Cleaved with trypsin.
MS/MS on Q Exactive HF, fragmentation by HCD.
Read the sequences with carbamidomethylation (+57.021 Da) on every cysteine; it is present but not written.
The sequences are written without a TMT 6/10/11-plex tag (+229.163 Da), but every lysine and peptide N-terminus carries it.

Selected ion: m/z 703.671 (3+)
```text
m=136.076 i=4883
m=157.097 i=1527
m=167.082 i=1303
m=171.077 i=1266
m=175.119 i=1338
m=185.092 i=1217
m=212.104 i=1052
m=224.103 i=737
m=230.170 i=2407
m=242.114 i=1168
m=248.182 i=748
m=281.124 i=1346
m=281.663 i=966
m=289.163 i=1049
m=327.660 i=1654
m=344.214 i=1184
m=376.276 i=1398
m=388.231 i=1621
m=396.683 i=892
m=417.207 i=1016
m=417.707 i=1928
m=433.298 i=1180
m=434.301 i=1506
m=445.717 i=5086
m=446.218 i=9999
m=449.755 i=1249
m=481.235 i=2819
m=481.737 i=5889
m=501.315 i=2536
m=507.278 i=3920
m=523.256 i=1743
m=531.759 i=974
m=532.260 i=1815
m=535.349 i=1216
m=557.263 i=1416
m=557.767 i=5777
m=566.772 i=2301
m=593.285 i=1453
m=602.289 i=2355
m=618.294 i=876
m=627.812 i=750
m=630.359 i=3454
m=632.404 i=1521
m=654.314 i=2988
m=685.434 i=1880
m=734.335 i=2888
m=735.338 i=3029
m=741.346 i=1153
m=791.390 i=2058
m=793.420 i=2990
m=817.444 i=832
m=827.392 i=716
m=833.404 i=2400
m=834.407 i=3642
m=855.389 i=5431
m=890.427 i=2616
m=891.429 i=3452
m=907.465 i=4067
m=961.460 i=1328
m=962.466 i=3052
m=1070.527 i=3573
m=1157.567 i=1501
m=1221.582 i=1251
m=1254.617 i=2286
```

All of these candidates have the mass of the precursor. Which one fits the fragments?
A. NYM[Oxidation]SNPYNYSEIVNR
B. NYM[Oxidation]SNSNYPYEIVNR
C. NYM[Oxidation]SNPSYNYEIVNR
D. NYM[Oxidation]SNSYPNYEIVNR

Choose C, NYM[Oxidation]SNPSYNYEIVNR.

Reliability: 99%
Assignments:
y1 +R 175.12
y2 +N 289.16
y3 +V 388.23
y4 +I 501.32
y5 +E 630.36
y6 +Y 793.42
y7 +N 907.47
y8 +Y 1070.53
y9 +S 1157.57
y10 +P 1254.62
y10²⁺ 627.81
b1 +N 344.21
b2 +Y 507.28
b3 +M[Oxidation] 654.31
b4 +S 741.35
b5 +N 855.39
b5-CH4SO 791.39
a5 827.39
imm(Y) 136.08
whole tag 230.17